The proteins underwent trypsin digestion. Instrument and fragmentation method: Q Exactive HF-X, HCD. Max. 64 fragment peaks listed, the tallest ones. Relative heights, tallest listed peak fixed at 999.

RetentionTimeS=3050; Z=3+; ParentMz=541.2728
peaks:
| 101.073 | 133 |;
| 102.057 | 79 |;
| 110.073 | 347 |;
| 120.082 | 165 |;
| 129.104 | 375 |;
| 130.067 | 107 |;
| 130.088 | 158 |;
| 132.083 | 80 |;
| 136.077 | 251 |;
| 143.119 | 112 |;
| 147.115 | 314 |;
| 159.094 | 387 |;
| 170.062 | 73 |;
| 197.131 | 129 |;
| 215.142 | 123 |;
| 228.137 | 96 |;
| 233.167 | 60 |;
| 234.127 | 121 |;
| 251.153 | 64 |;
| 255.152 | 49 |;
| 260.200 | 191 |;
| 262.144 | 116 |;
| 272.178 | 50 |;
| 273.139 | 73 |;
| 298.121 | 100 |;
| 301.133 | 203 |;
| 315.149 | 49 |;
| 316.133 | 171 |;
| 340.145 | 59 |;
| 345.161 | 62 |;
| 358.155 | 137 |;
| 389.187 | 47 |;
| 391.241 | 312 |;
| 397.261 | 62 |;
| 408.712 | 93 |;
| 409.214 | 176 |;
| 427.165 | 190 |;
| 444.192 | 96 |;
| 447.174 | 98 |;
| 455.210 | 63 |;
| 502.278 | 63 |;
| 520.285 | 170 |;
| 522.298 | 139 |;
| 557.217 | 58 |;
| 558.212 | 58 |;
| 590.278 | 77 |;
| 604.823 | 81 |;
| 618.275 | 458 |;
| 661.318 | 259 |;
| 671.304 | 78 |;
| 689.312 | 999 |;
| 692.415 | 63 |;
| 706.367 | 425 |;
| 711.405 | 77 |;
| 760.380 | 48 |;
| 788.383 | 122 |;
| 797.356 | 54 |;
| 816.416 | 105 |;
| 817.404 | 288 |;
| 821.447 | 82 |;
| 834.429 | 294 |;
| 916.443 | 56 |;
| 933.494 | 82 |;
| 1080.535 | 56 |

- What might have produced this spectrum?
  HYGPYAVQWEMLK
How sure: firm, 99%

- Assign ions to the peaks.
  * 101.073 = Q immonium
* 102.057 = E immonium
* 110.073 = H immonium
* 129.104 = y(1)-H2O
* 130.088 = y(1)-NH3
* 136.077 = Y immonium
* 147.115 = y(1)
* 159.094 = W immonium
* 228.137 = internal VQ
* 260.200 = y(2)
* 273.139 = a(2)
* 298.121 = internal WE-H2O
* 301.133 = b(2)
* 315.149 = internal QW
* 316.133 = internal WE
* 340.145 = b(3)-H2O
* 345.161 = b(6)^2
* 358.155 = b(3)
* 389.187 = internal GPYA
* 391.241 = y(3)
* 408.712 = y(6)-H2O^2
* 444.192 = internal QWE
* 447.174 = internal WEM
* 455.210 = b(4)
* 502.278 = y(4)-H2O
* 520.285 = y(4)
* 590.278 = a(5)
* 618.275 = b(5)
* 661.318 = a(6)
* 671.304 = b(6)-H2O
* 689.312 = b(6)
* 706.367 = y(5)
* 788.383 = b(7)
* 816.416 = y(6)-H2O
* 817.404 = y(6)-NH3
* 834.429 = y(6)
* 916.443 = b(8)
* 933.494 = y(7)

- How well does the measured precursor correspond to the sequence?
  The deviation from the calculated m/z of 541.2659 is +12.7 ppm.

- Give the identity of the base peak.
  m/z 689.312 is assigned as b(6), that is, the first 6 residues (HYGPYA), charge 1+.

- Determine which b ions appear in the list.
  b2, b3, b4, b5, b6, b7 and b8.

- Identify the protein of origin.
  Peptidoglycan bridge formation glycyltransferase FemA/FemB family protein (KII88_08975, A0AB35G1I1, Leuconostoc gelidum), residues 272 to 284 (not unique: other genes encoding it, 2).